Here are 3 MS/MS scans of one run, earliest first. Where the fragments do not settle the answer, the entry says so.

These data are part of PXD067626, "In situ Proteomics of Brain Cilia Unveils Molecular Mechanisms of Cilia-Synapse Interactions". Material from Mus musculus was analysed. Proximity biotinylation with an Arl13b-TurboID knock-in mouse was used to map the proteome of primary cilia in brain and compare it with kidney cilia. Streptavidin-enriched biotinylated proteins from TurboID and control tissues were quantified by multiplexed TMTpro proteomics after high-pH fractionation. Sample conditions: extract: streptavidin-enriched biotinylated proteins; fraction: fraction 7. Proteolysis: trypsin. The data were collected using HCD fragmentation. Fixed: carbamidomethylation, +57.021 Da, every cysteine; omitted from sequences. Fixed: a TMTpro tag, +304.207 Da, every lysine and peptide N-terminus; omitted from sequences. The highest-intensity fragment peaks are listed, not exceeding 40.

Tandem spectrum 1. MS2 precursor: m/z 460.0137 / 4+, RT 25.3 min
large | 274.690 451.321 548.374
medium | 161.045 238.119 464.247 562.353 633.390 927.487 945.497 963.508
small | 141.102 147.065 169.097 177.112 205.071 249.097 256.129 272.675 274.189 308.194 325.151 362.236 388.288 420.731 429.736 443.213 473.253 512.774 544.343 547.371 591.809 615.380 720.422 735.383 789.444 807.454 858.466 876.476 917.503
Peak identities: none made
Rank 1: not identified

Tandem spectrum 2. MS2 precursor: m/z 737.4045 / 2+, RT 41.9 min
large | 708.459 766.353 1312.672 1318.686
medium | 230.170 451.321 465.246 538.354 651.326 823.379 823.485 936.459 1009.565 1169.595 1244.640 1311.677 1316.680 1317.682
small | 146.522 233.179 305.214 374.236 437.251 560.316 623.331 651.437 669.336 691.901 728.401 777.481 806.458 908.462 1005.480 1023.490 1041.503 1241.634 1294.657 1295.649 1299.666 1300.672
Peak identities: {"305.21": "intact tag", "437.25": "a1", "451.32": "y1", "465.25": "b1", "538.35": "y2", "623.33": "a2", "651.33": "b2", "651.44": "y3", "708.46": "y4", "728.40": "prec-H2O^2", "766.35": "b3", "806.46": "y5-NH3", "823.38": "b4", "823.49": "y5", "908.46": "a5", "936.46": "b5", "1005.48": "b6-H2O", "1009.57": "y6", "1023.49": "b6"}
Rank 1: CWN(+0.98)GISK (confident, 99%)

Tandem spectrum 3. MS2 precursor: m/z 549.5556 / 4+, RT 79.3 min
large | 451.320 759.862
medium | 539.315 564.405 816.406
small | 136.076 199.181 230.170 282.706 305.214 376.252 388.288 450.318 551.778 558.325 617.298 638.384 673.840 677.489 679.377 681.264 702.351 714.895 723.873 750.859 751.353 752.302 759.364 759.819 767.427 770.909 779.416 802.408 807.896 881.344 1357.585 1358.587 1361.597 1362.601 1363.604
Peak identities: {"136.08": "Imm-Y", "282.71": "y2^2", "305.21": "intact tag", "376.25": "b1", "451.32": "y1", "539.32": "b2", "558.33": "y7^2", "564.41": "y2", "638.38": "b3", "677.49": "y3", "679.38": "y9^2", "714.90": "y10^2", "767.43": "b4", "770.91": "y11-NH3^2", "779.42": "y11^2"}
Rank 1: AYVEANQMLGDLIK, carrying a sodium ion in place of a proton (+21.982 Da) at an undetermined site (probable, 90%)